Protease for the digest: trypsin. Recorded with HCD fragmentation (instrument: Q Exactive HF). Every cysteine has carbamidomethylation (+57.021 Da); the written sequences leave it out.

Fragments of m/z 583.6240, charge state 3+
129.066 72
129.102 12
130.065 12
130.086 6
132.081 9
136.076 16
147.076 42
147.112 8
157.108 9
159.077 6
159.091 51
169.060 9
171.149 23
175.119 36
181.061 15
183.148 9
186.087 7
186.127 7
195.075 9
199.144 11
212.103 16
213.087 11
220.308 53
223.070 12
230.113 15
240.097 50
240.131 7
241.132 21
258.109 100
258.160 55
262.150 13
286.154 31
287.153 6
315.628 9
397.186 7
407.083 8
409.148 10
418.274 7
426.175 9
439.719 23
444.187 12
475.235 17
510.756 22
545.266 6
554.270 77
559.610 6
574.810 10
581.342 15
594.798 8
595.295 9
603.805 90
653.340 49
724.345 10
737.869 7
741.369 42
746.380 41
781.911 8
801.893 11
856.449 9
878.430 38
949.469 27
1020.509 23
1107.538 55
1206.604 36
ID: unidentified
Neutral mass: 1747.850 Da